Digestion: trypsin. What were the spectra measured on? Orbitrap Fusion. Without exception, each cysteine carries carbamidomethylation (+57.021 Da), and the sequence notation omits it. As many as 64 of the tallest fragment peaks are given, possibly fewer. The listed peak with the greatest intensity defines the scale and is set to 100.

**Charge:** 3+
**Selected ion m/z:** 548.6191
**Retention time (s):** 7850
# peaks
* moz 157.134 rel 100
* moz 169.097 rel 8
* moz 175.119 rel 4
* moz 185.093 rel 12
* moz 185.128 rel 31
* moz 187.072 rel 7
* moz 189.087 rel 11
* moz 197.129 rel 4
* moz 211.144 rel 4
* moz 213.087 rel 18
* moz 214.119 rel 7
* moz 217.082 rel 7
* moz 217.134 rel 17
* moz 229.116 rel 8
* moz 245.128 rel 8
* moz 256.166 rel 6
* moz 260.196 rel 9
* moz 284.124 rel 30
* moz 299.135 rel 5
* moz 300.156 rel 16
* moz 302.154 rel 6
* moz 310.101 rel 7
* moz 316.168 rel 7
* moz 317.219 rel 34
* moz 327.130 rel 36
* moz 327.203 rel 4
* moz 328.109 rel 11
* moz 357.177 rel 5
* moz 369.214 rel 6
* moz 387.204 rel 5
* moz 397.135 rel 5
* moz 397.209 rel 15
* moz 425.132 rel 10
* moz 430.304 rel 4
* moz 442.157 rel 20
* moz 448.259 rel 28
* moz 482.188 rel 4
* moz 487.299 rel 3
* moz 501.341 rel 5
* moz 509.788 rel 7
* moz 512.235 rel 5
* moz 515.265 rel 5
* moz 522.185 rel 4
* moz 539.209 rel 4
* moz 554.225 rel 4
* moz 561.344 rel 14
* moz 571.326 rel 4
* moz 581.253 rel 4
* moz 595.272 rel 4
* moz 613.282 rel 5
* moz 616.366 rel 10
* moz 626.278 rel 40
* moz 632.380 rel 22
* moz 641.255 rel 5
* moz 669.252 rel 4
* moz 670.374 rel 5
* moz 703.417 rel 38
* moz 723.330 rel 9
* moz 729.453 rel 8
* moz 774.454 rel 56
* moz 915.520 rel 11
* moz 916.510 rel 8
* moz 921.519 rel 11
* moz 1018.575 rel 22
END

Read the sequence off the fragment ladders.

For precursor m/z 548.6191 and charge 3+: neutral mass 1642.835 Da.

With water plus a proton (19.018) as the starting point, the y ladder from the C-terminus reads:
y2 260.196: +241.178 = a gap that may be K + L/I (this step gives no order)
y3 317.219: +57.023 = G
y4 448.259: +131.040 = M
y5 561.344: +113.085 = L/I
y6 632.380: +71.036 = A
y7 703.417: +71.037 = A
y8 774.454: +71.037 = A
y9 921.519: +147.065 = F
y10 1018.575: +97.056 = P
From the last y ion to the intact peptide (MH+): 625.27 = a stretch that the mass alone does not identify

b ladder, starting at 1.007 for a proton, read from the N-terminus:
b2 185.128: +184.121 = a gap that may be A + L/I (this step gives no order)
b3 300.156: +115.028 = D
b4 397.209: +97.053 = P
b5 512.235: +115.026 = D
b6 626.278: +114.043 = N
b7 723.330: +97.052 = P

Putting the steps together: [184.121 Da]DPDNPFAAALMG[241.178 Da]. This is not a full sequence. Any L could be I.

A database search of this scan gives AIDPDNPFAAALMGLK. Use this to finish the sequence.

Gap 184.121 -> AI (184.121)
Gap 241.178 -> LK (241.179)
Total: 1642.839 Da calculated, 1642.835 Da from the precursor.

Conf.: almost certain, 99%
Peak annotations:
157.13,a2
185.09,internal DP-28
185.13,b2
213.09,internal DP
214.12,internal AAA
217.13,internal PF-28
229.12,internal ID
245.13,internal PF
256.17,internal AAL
260.20,y2
300.16,b3
302.15,internal LMG
316.17,internal PFA
317.22,y3
327.13,internal PDN
327.20,internal AAAL
369.21,a4
387.20,internal PFAA
397.21,b4
442.16,internal DPDN
448.26,y4
509.79,y10^2+
512.24,b5
561.34,y5
571.33,internal PFAAAL
626.28,b6
632.38,y6
703.42,y7
723.33,b7
774.45,y8
921.52,y9
1018.58,y10
Looks chimeric with: SEPADLIGEIDALGIK, charge 3, m/z 547.63; its peaks: b2 217.08, y4 430.30, y5 501.34, b6 613.28, y6 616.37, y7 729.45, y9 915.52